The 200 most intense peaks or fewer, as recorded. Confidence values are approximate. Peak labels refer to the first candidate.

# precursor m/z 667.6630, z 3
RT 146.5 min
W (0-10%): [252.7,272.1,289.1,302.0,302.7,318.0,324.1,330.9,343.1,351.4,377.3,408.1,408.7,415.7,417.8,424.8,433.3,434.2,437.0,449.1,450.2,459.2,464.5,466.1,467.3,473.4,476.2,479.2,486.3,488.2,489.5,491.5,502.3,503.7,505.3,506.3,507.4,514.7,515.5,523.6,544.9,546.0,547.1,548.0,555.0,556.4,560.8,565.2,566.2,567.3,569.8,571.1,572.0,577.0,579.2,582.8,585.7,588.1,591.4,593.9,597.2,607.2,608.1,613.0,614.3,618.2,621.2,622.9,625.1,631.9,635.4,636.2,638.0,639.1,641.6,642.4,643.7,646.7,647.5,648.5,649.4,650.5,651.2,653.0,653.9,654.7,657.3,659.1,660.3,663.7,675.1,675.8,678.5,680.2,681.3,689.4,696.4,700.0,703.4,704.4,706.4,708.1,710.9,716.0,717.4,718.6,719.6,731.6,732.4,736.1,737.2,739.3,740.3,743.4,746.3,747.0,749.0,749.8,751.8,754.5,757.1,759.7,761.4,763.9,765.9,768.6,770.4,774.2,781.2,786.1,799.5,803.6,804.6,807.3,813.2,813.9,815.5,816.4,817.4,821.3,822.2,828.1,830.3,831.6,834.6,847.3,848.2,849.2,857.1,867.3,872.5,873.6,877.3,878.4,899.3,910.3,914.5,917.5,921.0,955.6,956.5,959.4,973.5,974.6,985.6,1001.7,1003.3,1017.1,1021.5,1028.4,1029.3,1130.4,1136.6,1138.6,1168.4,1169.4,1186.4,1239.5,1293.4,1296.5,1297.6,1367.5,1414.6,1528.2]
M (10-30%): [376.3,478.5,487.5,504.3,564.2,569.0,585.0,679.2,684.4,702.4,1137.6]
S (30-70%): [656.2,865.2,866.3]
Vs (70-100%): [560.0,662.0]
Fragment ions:
y2 +NR: 289.1
y3 +C(+57.02): 449.1
y4 +N(+0.98): 564.2
y5 +D: 679.2
y6 +W: 865.2
y7 +Y: 1028.4
y7++: 514.7
y9++ +GT: 593.9
y10++ +L: 650.5
b2 +(+229.16)-IY: 506.3
b4 +PV: 702.4
b5 +L: 815.5
b6 +G: 872.5
b7 +T: 973.5
b7++: 487.5
b8 +Y: 1136.6
b8++: 569.0
y6-H2O: 847.3
y9-H2O: 1168.4
y9-H2O++: 585.0
b4-H2O: 684.4
b7-H2O: 955.6
b7-H2O++: 478.5
b8-H2O++: 560.0
b9-H2O++: 653.0
b2 isotope: 507.4
y5 isotope: 680.2
b4 isotope: 703.4
b5 isotope: 816.4
b7-H2O isotope: 956.5
b7 isotope: 974.6
ID: (+229.16)-IYPVLGTYWDN(+0.98)C(+57.02)NR
Confidence: fairly high
Also possible: (+229.16)-IYPVLGTYWDNC(+57.02)N(+0.98)R [very low]
The fragments leave the site open.
Formula: C88[13C]4H134N21[15N]O26S | Calculated mass: 1999.9665 Da | Mass error: +0.3 ppm | Matched intensity: 39% | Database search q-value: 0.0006 | Species: Homo sapiens | Residues the ladder does not order: I1-Y2, P3-V4, N13-R14

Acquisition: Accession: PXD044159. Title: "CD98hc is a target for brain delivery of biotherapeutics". The sample is from Homo sapiens. Digestion enzyme: trypsin. Precursors were fragmented using CID; instrument: Orbitrap Fusion. Fragment tolerance: 0.5 m/z.